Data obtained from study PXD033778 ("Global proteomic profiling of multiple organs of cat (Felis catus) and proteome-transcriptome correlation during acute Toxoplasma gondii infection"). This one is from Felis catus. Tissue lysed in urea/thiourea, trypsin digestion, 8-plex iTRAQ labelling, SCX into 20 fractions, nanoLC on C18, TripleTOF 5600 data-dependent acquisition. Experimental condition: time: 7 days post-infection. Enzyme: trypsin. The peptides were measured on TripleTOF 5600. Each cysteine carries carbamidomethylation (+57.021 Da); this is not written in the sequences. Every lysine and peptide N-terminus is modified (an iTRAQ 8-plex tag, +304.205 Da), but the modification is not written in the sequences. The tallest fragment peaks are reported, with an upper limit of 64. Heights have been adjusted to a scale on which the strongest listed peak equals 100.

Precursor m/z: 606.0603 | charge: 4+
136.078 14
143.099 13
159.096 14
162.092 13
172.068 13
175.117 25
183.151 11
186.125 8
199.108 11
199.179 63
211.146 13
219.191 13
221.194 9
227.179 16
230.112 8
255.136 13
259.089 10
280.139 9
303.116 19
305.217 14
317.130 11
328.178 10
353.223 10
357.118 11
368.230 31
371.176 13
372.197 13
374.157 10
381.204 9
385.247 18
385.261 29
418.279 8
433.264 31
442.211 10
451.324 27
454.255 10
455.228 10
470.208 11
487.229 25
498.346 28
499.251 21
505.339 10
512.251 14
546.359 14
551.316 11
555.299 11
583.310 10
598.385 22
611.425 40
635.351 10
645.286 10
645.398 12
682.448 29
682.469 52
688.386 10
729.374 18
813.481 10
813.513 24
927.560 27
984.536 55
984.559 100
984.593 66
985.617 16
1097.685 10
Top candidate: QLVTSMDVAETNVFFYPR
Probability correct: 60%
Other candidates: other, 40%
Precursor neutral mass: 2420.212 Da
Assigned peaks:
  136.078 immonium Y
  175.117 y_1
  433.264 b_1
  546.359 b_2
  729.374 y_5